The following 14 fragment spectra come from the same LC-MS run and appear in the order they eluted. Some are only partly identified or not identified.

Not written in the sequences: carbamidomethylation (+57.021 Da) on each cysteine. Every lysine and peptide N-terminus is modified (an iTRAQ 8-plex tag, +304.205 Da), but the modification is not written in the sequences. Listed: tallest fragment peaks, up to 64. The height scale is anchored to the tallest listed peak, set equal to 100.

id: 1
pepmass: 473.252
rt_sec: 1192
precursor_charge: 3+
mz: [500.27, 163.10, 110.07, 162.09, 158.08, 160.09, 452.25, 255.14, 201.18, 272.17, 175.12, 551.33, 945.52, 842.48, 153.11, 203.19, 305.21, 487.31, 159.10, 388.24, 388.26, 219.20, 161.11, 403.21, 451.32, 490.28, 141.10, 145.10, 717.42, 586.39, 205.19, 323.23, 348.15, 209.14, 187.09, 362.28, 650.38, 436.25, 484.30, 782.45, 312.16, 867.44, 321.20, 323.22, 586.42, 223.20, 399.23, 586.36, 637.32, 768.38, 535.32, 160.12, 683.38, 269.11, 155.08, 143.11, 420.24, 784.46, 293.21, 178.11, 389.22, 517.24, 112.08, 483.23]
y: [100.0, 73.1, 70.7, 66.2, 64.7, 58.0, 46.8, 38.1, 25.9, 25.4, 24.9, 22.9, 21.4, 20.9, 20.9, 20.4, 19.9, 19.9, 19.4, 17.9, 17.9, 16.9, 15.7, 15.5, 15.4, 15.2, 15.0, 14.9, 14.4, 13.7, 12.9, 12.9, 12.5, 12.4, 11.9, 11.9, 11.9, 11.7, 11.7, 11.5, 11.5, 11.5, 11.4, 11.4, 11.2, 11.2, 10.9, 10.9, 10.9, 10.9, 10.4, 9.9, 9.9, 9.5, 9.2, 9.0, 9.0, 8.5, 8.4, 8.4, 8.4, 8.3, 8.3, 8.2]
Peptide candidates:
1) M[Oxidation]VVMHPMPR | firm, 99%
Modified residues: oxidation on M1; Bonds covered: 8 of 8; Protein: Dihydroorotase (CAD, A0ABI7X9Q7); Organism: Felis catus
Peak annotations: 110.07 [imm(H)], 175.12 [y1], 255.14 [y2-NH3], 272.17 [y2], 403.21 [y3], 452.25 [b1], 483.23 [y4-NH3], 500.27 [y4], 551.33 [b2], 586.39 [b3-CH4SO], 637.32 [y5], 650.38 [b3], 768.38 [y6], 867.44 [y7]

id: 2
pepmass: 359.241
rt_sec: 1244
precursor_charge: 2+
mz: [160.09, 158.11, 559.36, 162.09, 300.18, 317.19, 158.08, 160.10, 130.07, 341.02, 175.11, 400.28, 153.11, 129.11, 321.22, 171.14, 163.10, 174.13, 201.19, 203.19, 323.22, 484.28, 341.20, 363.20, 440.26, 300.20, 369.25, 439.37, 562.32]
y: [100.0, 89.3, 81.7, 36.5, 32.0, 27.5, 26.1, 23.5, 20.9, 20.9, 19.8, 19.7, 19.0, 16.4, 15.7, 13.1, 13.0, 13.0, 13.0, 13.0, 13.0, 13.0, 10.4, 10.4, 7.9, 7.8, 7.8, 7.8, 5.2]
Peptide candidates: not identified

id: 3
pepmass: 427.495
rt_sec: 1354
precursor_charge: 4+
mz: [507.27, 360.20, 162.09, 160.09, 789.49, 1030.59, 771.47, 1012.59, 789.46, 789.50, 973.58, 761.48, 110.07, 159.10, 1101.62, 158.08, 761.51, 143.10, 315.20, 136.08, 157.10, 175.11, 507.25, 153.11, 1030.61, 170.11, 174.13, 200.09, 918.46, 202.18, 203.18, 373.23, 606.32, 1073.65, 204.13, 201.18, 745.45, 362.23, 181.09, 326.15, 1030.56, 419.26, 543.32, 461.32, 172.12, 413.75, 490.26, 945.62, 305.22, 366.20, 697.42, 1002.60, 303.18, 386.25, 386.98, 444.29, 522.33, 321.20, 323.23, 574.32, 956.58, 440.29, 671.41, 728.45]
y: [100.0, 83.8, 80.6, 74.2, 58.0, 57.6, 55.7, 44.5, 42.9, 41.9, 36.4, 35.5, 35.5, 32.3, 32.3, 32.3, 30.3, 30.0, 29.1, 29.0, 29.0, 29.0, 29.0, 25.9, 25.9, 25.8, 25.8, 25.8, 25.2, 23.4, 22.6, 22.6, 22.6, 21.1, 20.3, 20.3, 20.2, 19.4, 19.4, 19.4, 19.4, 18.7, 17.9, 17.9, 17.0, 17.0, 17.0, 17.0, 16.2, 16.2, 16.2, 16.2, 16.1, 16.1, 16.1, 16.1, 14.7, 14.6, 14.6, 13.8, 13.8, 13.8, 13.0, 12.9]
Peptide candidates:
1) RVAGTPSGAVFGQR | good, 85%
Modified residues: only the fixed ones; Bonds covered: 8 of 13; Protein: Rho GTPase activating protein 25 (ARHGAP25, A0ABI7XC87); Organism: Felis catus
Peak annotations: 303.18 [y2], 360.20 [y3], 386.25 [b5-H2O^2], 461.32 [b1], 507.27 [y4], 671.41 [b4-NH3], 771.47 [b5-H2O], 789.49 [b5], 973.58 [b7], 1012.59 [b8-H2O], 1030.59 [b8], 1101.62 [b9]

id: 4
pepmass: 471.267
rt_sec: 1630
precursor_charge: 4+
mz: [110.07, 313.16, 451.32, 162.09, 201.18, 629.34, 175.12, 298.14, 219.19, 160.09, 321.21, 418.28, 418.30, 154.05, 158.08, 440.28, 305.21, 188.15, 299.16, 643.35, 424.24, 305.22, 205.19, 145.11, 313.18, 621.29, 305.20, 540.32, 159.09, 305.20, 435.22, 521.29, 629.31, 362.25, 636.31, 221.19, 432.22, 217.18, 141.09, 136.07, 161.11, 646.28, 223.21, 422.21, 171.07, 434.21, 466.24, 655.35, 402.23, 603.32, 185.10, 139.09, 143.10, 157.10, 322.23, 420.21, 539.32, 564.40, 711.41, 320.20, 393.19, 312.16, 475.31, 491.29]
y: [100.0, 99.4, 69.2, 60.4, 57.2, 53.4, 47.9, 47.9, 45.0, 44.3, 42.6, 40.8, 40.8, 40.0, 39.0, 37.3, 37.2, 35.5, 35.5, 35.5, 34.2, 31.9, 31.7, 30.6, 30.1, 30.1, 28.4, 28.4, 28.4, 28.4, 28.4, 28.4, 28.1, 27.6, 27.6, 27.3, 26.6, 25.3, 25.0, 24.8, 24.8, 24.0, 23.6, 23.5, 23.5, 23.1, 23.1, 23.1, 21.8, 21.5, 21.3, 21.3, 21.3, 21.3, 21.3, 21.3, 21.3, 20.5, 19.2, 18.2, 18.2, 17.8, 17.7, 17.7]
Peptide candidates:
1) ESLM[Oxidation]SHAIELK | tentative, 45%
Peak annotations: 110.07 [imm(H)], 305.21 [intact tag], 451.32 [y1], 521.29 [b2], 564.40 [y2]

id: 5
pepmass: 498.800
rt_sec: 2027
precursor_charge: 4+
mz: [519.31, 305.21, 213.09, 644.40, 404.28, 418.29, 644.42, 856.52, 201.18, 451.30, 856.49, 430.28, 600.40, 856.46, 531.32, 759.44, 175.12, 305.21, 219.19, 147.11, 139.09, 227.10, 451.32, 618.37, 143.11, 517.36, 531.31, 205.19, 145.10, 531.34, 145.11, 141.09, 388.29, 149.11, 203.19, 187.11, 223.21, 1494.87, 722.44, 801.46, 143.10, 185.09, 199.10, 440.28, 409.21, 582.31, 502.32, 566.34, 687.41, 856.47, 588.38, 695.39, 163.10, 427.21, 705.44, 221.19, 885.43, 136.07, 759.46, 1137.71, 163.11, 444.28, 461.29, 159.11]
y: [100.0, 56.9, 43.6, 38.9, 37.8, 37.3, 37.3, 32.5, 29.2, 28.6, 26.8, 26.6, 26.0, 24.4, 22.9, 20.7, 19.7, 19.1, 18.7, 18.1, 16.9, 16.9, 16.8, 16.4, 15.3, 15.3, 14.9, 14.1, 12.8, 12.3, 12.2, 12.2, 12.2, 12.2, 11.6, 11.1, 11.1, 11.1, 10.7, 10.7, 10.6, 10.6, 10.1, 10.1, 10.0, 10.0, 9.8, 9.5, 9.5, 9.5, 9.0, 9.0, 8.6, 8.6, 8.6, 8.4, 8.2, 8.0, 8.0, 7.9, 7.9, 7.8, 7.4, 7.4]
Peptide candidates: none found

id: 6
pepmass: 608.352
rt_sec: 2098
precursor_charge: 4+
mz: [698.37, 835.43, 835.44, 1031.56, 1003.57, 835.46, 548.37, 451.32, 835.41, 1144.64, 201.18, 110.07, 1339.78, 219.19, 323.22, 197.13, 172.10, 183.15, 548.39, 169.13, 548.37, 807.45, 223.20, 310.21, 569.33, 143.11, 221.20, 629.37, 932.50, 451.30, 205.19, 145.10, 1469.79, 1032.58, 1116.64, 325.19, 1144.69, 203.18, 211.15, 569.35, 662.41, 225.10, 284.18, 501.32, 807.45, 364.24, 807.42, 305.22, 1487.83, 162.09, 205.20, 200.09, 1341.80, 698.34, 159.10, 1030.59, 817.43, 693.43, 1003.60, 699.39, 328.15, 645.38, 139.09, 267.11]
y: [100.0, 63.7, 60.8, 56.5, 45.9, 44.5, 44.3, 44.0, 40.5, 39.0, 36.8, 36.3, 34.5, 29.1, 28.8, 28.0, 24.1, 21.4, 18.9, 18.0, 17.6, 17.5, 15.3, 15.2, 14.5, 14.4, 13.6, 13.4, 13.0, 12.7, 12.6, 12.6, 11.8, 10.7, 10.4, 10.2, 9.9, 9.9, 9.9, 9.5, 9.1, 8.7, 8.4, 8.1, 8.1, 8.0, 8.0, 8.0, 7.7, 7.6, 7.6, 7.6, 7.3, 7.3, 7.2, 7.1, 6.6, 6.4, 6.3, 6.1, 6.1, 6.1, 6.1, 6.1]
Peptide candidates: no reliable match

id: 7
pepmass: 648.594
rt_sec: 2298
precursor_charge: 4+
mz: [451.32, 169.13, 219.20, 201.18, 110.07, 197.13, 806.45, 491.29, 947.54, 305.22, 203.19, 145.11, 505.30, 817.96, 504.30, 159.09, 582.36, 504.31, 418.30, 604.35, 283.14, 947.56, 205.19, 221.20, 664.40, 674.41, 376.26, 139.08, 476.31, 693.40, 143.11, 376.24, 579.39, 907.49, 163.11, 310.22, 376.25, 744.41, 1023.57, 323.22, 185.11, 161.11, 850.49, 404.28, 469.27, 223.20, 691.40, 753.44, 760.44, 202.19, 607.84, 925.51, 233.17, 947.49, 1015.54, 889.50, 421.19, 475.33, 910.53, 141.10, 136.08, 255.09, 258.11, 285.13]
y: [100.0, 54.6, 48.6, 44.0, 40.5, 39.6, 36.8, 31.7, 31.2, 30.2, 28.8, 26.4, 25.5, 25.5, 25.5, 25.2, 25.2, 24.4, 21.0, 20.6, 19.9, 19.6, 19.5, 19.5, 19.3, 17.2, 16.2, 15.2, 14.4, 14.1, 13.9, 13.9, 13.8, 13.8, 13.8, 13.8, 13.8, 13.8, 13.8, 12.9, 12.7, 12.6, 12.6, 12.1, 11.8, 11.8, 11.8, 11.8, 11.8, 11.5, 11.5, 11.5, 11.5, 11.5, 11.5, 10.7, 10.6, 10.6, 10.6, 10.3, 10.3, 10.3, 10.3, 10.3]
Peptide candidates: no confident match

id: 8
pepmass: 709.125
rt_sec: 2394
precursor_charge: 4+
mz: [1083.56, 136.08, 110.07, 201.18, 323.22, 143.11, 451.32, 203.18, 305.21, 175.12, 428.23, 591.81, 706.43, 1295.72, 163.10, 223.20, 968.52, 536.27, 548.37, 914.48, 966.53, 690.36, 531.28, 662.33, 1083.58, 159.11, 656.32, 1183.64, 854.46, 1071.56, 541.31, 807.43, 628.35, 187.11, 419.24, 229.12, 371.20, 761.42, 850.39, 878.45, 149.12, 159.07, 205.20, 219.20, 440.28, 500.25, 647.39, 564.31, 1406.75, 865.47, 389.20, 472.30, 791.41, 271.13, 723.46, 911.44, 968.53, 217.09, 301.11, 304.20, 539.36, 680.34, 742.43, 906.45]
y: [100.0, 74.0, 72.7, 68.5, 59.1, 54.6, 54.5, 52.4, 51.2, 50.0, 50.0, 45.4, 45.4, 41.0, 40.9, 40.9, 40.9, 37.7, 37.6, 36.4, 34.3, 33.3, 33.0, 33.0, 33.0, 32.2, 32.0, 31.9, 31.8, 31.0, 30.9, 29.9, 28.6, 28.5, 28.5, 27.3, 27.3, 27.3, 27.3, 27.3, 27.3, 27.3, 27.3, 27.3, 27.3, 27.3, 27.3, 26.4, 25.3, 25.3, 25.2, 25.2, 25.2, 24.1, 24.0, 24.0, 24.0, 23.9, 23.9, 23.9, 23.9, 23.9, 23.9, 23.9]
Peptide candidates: unknown

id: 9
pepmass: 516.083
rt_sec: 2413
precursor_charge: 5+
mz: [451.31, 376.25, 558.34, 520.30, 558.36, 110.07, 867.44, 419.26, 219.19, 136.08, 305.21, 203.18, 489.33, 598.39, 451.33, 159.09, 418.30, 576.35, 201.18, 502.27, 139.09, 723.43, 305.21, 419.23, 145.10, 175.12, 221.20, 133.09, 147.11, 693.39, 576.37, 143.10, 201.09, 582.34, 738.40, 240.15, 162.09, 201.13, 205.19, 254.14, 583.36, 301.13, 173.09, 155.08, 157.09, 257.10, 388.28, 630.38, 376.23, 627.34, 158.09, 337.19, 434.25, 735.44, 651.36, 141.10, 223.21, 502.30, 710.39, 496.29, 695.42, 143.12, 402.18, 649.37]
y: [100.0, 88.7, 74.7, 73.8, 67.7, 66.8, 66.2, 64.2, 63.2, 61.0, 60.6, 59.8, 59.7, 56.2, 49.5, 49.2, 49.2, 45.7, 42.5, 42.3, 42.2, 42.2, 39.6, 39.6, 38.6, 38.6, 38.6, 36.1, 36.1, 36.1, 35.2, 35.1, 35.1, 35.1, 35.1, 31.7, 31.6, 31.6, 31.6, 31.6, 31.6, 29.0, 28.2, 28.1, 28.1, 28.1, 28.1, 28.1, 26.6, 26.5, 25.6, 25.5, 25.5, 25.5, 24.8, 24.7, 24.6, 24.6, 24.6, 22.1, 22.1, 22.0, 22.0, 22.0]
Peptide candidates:
1) NTFAEVTGLSPGVTYHFK | good, 90%
Modified residues: only the fixed ones; Bonds covered: 7 of 17; Protein: Fibronectin (FN1, A0ABI7ZUC0); Organism: Felis catus
Peak annotations: 110.07 [imm(H)], 136.08 [imm(Y)], 305.21 [intact tag], 419.26 [b1], 451.33 [y1], 520.30 [b2], 598.39 [y2], 649.37 [b3-H2O], 735.44 [y3], 738.40 [b4], 867.44 [b5]

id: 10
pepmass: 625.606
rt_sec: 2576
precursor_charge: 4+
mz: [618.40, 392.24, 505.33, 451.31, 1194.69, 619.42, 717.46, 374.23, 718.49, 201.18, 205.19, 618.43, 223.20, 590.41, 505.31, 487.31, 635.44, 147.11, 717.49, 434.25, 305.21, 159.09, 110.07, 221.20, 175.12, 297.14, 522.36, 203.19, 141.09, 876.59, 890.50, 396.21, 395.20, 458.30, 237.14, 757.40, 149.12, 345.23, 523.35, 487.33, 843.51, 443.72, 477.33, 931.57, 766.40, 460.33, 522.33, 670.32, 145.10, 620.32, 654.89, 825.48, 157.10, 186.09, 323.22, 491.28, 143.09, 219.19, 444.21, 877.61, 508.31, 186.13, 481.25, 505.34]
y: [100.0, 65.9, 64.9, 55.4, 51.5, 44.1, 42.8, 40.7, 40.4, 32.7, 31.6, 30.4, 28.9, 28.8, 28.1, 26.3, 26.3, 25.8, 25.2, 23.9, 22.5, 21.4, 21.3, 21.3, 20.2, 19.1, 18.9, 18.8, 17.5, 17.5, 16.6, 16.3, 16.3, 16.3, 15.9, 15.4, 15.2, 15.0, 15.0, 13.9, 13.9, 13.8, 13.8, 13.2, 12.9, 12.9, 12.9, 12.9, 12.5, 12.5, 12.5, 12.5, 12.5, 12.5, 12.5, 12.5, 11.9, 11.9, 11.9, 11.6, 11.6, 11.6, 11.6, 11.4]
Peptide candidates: not identified

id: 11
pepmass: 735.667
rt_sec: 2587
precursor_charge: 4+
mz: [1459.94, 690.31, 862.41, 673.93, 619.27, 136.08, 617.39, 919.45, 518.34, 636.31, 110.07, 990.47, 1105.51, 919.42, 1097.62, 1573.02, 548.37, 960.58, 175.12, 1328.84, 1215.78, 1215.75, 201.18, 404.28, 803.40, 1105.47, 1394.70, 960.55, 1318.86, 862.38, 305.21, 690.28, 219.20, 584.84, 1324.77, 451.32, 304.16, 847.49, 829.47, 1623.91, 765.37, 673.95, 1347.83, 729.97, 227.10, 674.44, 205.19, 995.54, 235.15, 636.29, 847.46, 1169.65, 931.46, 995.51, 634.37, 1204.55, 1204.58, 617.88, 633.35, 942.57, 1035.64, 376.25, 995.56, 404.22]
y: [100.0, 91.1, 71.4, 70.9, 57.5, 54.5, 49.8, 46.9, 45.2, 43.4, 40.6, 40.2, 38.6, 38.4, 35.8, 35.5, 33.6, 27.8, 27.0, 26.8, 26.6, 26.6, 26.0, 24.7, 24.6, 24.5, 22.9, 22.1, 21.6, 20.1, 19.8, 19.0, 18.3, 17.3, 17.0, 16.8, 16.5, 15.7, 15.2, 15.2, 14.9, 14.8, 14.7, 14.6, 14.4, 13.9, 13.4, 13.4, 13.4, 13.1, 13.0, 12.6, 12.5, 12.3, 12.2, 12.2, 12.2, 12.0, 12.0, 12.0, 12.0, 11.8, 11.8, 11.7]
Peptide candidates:
1) KIGQPTLLLYVDAGPETMTQR | firm, 99%
Modified residues: only the fixed ones; Bonds covered: 14 of 20; Protein: Adenylate kinase isoenzyme 1 (AK1, A0ABI8ALV9); Organism: Felis catus
Peak annotations: 136.08 [imm(Y)], 175.12 [y1], 227.10 [internal PE], 305.21 [intact tag], 404.22 [y3], 518.34 [b4^2], 617.39 [b6^2], 636.31 [y5], 673.93 [b7^2], 765.37 [y6], 862.41 [y7], 919.42 [y8], 990.47 [y9], 1105.51 [y10], 1204.58 [y11], 1215.78 [b6-H2O], 1328.84 [b7-H2O], 1459.94 [b8], 1573.02 [b9]

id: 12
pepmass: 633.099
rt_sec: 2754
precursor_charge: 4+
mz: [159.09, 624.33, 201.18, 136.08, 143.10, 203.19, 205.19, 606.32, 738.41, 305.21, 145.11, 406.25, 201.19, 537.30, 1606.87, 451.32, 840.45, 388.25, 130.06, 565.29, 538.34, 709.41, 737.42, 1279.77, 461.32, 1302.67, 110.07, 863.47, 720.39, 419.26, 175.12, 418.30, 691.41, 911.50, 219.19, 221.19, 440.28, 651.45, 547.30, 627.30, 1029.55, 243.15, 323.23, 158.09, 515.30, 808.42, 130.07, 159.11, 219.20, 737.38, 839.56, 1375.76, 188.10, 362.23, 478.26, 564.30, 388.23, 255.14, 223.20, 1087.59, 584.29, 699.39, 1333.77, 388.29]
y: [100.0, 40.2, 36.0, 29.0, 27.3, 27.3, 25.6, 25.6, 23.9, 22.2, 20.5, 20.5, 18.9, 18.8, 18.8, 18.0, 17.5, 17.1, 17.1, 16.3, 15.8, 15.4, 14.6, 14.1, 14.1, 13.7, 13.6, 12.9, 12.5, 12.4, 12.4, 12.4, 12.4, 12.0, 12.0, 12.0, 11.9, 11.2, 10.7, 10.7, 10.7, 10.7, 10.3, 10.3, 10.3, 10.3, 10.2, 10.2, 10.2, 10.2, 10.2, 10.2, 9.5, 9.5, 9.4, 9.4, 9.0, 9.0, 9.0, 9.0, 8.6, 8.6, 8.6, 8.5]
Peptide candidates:
1) TMSLWSWVNRPSELSK | firm, 99%
Modified residues: only the fixed ones; Bonds covered: 8 of 15; Protein: Myotubularin phosphatase domain-containing protein (MTMR9, A0ABI7WRQ5); Organism: Felis catus
Peak annotations: 159.09 [imm(W)], 406.25 [b1], 451.32 [y1], 537.30 [b2], 538.34 [y2], 606.32 [b3-H2O], 624.33 [b3], 737.42 [b4], 1333.77 [y9], 1606.87 [y11]

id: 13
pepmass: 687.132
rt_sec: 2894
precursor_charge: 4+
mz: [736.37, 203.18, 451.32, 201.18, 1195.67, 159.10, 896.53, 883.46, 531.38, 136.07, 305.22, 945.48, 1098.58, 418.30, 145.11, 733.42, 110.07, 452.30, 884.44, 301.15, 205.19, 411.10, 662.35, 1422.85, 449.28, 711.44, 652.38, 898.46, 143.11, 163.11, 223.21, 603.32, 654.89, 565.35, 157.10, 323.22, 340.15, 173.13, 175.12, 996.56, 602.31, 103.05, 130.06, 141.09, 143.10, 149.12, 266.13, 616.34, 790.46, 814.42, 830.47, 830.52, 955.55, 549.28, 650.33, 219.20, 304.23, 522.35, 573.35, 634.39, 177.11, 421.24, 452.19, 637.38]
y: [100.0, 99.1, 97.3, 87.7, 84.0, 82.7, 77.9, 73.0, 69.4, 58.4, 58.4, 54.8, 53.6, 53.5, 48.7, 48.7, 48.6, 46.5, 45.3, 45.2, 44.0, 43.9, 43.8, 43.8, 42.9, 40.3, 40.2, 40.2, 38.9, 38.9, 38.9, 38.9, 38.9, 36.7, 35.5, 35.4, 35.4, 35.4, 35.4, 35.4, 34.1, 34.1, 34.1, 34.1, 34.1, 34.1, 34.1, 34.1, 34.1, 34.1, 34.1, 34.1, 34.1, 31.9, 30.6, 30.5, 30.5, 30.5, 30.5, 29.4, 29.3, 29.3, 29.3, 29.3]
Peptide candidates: no reliable match

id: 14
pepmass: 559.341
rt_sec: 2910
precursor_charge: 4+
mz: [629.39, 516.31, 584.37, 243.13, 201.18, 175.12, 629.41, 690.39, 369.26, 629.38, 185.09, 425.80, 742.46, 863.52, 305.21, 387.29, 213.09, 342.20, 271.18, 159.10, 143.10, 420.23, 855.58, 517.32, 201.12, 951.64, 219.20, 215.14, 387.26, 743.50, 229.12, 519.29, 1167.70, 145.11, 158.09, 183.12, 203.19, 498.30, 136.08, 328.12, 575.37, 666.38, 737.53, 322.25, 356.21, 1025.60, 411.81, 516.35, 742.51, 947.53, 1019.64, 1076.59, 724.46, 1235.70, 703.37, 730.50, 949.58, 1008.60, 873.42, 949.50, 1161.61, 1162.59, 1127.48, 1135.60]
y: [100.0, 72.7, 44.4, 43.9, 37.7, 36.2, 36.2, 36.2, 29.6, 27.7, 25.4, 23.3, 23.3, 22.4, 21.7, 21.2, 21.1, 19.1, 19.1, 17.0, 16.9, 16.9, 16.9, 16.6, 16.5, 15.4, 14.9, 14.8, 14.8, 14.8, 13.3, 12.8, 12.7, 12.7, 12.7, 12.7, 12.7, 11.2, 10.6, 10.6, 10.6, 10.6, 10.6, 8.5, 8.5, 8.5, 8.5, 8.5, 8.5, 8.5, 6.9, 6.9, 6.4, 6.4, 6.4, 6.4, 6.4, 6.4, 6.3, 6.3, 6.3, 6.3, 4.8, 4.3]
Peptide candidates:
1) KLTTDPDLILEVLR | firm, 99%
Modified residues: only the fixed ones; Bonds covered: 9 of 13; Protein: HTH La-type RNA-binding domain-containing protein (LARP4, A0ABI8ABI4); Organism: Felis catus
Peak annotations: 175.12 [y1], 271.18 [y2-NH3], 305.21 [intact tag], 342.20 [internal DLI], 369.26 [b1^2], 387.26 [y3], 425.80 [b2^2], 498.30 [y4-H2O], 516.31 [y4], 584.37 [b5^2], 629.39 [y5], 690.39 [b7^2], 724.46 [y6-H2O], 855.58 [y7], 951.64 [b3], 1167.70 [b5]

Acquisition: The sample was prepared from Felis catus. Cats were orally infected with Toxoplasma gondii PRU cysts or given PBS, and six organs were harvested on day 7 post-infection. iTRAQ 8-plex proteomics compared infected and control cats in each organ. Sample conditions: time: 7 days post-infection. The protease used was trypsin. Instrument for these spectra: TripleTOF 5600.